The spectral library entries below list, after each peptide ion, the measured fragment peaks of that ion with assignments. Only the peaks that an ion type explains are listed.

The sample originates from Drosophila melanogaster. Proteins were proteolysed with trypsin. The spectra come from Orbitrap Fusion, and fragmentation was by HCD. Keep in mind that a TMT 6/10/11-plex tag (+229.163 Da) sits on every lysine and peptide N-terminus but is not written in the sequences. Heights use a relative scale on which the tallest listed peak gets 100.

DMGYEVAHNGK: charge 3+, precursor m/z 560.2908
825.3662; I=100 b5 / 547.3405; I=84 y3 / 433.2973; I=47 y2 / 696.3233; I=39 b4 / 924.4351; I=38 b6
995.4720; I=30 b7 / 533.2596; I=29 b3 / 684.4000; I=22 y4 / 230.1703; I=21 whole tag / 342.7032; I=21 y4²⁺
797.3714; I=18 a5 / 668.3284; I=14 a4 / 755.4371; I=12 y5 / 376.2759; I=11 y1 / 530.3140; I=11 y3-NH3
136.0759; I=10 Y immonium / 345.1971; I=10 b1 / 209.1035; I=8 internal AH / 896.4401; I=8 a6 / 252.1092; I=7 internal HN
334.1899; I=7 y4-NH3²⁺ / 476.2379; I=7 b2 / 378.2218; I=4 y5²⁺ / 181.1086; I=4 internal AH-CO / 667.3727; I=4 y4-NH3
967.4772; I=3 a7 / 448.2431; I=2 a2 / 854.5061; I=2 y6 / 554.6187; I=2 precursor-NH3³⁺ / 566.7687; I=2 b8²⁺
738.4103; I=2 y5-NH3 / 623.7903; I=2 b9²⁺ / 323.1462; I=2 internal AHN / 529.3308; I=2 y3-H2O / 369.7084; I=1 y5-NH3²⁺
293.1134; I=1 internal YE / 427.7561; I=1 y6²⁺ / 906.4235; I=1 b6-H2O / 983.5485; I=1 y7 / 308.1717; I=1 internal VAH
Certainty: 0.99

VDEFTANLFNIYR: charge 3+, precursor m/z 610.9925
573.3076; I=100 b3 / 712.3773; I=70 y5 / 720.3761; I=53 b4 / 120.0808; I=50 F immonium / 444.2650; I=44 b2
565.3088; I=41 y4 / 803.4134; I=39 b5-H2O / 821.4238; I=29 b5 / 939.5043; I=27 y7 / 1006.5036; I=25 b7
545.3129; I=21 a3 / 892.4610; I=20 b6 / 175.1189; I=20 y1 / 692.3812; I=19 a4 / 825.4614; I=19 y6
262.1183; I=17 internal FN / 321.1553; I=15 y2-NH3 / 200.1393; I=14 internal NL-CO / 338.1818; I=13 y2 / 1010.5411; I=11 y8
451.2658; I=11 y3 / 375.2022; I=11 internal NLF / 329.2382; I=10 b1 / 548.2823; I=10 y4-NH3 / 230.1700; I=9 whole tag
922.4780; I=8 y7-NH3 / 793.4290; I=8 a5 / 993.5146; I=7 y8-NH3 / 228.1341; I=7 internal NL / 186.0872; I=6 internal AN
874.4507; I=6 b6-H2O / 301.2433; I=5 a1 / 978.5087; I=5 a7 / 136.0757; I=5 Y immonium / 158.0924; I=5 y1-NH3
695.3502; I=4 y5-NH3 / 864.4662; I=4 a6 / 1094.5620; I=3 y9-NH3 / 145.0971; I=3 internal TA-CO / 434.2393; I=3 y3-NH3
173.0920; I=3 internal TA / 233.1647; I=3 internal LF-CO / 1111.5885; I=2 y9 / 249.1595; I=2 internal IY-CO / 287.1345; I=2 internal TAN
489.2452; I=2 internal NLFN / 261.1594; I=2 internal LF / 299.1711; I=2 internal ANL / 988.4931; I=2 b7-H2O / 702.3652; I=2 b4-H2O
277.1542; I=2 internal IY / 1119.5870; I=1 b8 / 989.4803; I=1 b7-NH3 / 555.2970; I=1 b3-H2O
Certainty: 0.99

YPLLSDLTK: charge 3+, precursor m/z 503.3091
603.3699; I=100 b3 / 477.3229; I=92 y2 / 393.2331; I=63 b1 / 376.2752; I=47 y1 / 918.5132; I=35 b6
230.1700; I=25 whole tag / 590.4072; I=20 y3 / 575.3751; I=19 a3 / 716.4541; I=19 b4 / 490.2859; I=15 b2
792.4662; I=14 y5 / 705.4342; I=11 y4 / 365.2382; I=10 a1 / 201.1233; I=8 internal LS / 774.4554; I=7 y5-H2O
688.4588; I=6 a4 / 572.3967; I=5 y3-H2O / 803.4863; I=4 b5 / 203.0662; I=3 internal SD / 459.3125; I=3 y2-H2O
526.2868; I=3 internal PLLSD / 687.4238; I=3 y4-H2O / 785.4757; I=3 b5-H2O / 298.1394; I=3 internal LSD-H2O / 183.1127; I=2 internal LS-H2O
900.5023; I=2 b6-H2O / 211.1440; I=2 internal PL / 316.1499; I=2 internal LSD / 183.1492; I=2 internal PL-CO / 175.0713; I=2 internal SD-CO
344.2152; I=1 y4-H2O²⁺ / 215.1389; I=1 internal LT / 286.7017; I=1 y3-H2O²⁺ / 187.1440; I=1 internal LT-CO / 359.2487; I=1 y1-NH3
239.1652; I=1 y2²⁺ / 887.5405; I=1 y6-H2O
Certainty: 0.99

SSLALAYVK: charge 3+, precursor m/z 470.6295
588.3549; I=100 b4 / 376.2751; I=63 y1 / 475.3435; I=51 y2 / 136.0757; I=44 Y immonium / 701.4388; I=42 b5
517.3177; I=42 b3 / 638.4069; I=28 y3 / 772.4760; I=23 b6 / 404.2337; I=14 b2 / 230.1700; I=14 whole tag
709.4440; I=11 y4 / 489.3229; I=10 a3 / 560.3599; I=9 a4 / 207.1126; I=7 internal AY-CO / 673.4439; I=6 a5
317.2017; I=4 b1 / 499.3071; I=3 b3-H2O / 744.4812; I=2 a6 / 376.2394; I=2 a2 / 570.3435; I=2 b4-H2O
235.1075; I=2 internal AY / 386.2233; I=2 b2-H2O / 157.1335; I=1 internal LA-CO / 359.2490; I=1 y1-NH3 / 935.5400; I=1 b7
185.1284; I=1 internal LA / 289.2070; I=1 a1
Certainty: 0.99

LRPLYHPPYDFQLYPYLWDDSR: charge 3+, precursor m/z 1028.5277
262.1504; I=100 y2 / 1009.6127; I=82 b6 / 981.6174; I=81 a6 / 1051.4825; I=73 y8 / 230.1697; I=63 whole tag
741.9088; I=43 b10²⁺ 13C / 473.2019; I=43 internal PPYD / 1214.5442; I=32 y9 / 505.3093; I=31 b6²⁺ / 741.4072; I=31 b10²⁺
233.1280; I=29 internal PY-CO / 377.1768; I=26 y3 / 376.1492; I=26 internal PYD / 261.1229; I=26 internal PY / 879.4731; I=24 b12²⁺ 13C
844.5581; I=22 a5 / 499.3546; I=20 b2 / 855.5270; I=20 b5-NH3 / 1327.6251; I=19 y10 / 136.0756; I=19 Y immonium
748.3290; I=19 internal PPYDFQ / 1603.7596; I=18 y12 13C / 872.5523; I=18 b5 / 878.9715; I=15 b12²⁺ / 343.2534; I=15 b1
678.2830; I=15 y5 / 992.5854; I=15 b6-NH3 / 374.2060; I=15 internal PLY / 175.1187; I=15 y1 / 120.0806; I=13 F immonium
553.8361; I=13 b7²⁺ / 1602.7565; I=13 y12 / 954.4316; I=13 y7 / 791.3663; I=11 y6 / 651.2753; I=10 internal PYDFQ
620.2711; I=10 internal PPYDF / 159.0914; I=10 W immonium / 482.3282; I=9 b2-NH3 / 183.1488; I=9 internal PL-CO / 692.4650; I=9 b4-NH3
315.2585; I=8 a1 / 211.1437; I=5 internal PL / 276.1337; I=5 internal FQ / 358.1754; I=5 internal PPY / 492.2037; I=4 y4
360.1516; I=4 y3-NH3 / 245.1238; I=4 y2-NH3 / 1717.7823; I=4 y13 / 790.3389; I=4 internal PYLWDD / 523.2183; I=3 internal PYDF
Certainty: 0.99